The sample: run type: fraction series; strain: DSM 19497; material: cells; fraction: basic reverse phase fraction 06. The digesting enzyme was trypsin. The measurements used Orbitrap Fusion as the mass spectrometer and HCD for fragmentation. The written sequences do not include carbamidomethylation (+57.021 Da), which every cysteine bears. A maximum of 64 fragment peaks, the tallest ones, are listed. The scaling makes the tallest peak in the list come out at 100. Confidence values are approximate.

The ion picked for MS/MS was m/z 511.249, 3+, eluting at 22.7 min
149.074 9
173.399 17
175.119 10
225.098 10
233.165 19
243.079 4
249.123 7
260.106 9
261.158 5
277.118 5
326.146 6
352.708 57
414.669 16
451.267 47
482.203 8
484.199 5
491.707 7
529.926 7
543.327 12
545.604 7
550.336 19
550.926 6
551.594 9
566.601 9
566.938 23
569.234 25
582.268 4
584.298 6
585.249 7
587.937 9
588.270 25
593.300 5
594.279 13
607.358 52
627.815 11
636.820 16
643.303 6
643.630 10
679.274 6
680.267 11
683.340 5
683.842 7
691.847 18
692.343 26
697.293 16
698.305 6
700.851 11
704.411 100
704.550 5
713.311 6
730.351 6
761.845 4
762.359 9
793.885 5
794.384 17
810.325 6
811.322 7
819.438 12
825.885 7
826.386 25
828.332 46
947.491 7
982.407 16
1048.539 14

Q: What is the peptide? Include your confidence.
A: MQSHTQDPGVYIR
Probability: 99%

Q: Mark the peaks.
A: 175.119 is y1; 225.098 is internal SH; 243.079 is b2-NH3; 260.106 is b2; 326.146 is internal SHT; 352.708 is y6++; 414.669 is b7++; 451.267 is y3; 482.203 is internal HTQD; 484.199 is b4; 491.707 is b9++; 550.336 is y4; 584.298 is y10-H2O++; 585.249 is b5; 593.300 is y10++; 607.358 is y5; 627.815 is y11-H2O++; 636.820 is y11++; 691.847 is y12-H2O++; 692.343 is y12-NH3++; 700.851 is y12++; 704.411 is y6; 713.311 is b6; 810.325 is b7-H2O; 819.438 is y7; 828.332 is b7; 947.491 is y8; 982.407 is b9; 1048.539 is y9

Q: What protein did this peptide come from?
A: Putative GTPase (FEAC_06530, A0A0D8FX37), residues 103 to 115.

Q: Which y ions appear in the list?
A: y1, y3, y4, y5, y6, y7, y8, y9, y10, y11 and y12.

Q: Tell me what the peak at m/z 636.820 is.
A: The annotation at m/z 636.820 is y11++, which stands for the last 11 residues (SHTQDPGVYIR), charge 2+.